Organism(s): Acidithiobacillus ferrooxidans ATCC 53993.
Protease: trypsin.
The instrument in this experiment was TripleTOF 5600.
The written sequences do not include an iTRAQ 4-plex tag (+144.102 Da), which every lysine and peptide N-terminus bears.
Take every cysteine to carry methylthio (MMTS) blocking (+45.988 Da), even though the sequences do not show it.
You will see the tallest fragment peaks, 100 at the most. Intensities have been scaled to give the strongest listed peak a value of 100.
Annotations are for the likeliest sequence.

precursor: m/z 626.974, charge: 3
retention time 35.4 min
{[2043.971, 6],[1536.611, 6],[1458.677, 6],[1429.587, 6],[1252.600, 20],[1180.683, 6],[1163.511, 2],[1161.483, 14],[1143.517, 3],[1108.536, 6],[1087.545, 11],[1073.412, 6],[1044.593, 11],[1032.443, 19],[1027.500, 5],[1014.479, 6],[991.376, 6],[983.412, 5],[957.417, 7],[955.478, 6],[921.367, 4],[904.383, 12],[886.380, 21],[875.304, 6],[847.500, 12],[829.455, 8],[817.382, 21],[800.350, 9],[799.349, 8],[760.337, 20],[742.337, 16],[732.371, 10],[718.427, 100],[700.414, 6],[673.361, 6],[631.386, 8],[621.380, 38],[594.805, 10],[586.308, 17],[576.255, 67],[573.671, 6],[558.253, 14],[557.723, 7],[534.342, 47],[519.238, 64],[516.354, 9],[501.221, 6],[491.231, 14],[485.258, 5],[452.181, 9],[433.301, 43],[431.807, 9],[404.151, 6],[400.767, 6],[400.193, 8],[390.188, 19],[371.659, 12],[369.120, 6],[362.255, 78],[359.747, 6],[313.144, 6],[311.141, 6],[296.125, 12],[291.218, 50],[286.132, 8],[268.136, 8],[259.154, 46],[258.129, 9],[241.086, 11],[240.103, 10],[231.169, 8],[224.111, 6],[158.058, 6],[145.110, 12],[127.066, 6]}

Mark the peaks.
{"y1": 291.218, "y2": 362.255, "y4": 534.342, "y5": 621.380, "y6": 718.427, "b1": 259.154, "b2": 390.188, "b3": 519.238, "b4": 576.255, "b6": 760.337, "b7": 817.382, "b8": 904.383, "b9": 1032.443, "b10": 1161.483, "y6-H2O": 700.414, "y7-H2O": 829.455, "y11-H2O^2": 594.805, "b3-H2O": 501.221, "b4-H2O": 558.253, "b6-H2O": 742.337, "b7-H2O": 799.349, "b7-NH3": 800.350, "b8-H2O": 886.380, "b13-NH3": 1429.587, "whole tag": 145.110}

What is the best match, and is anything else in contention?
- NMEGPSGSQEPSTAAK - confident

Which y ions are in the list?
y1, y2, y4, y5 and y6.

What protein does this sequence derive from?
Probable periplasmic serine endoprotease DegP-like (DN052_10560, A0A2W1KEG6), residues 395 to 410.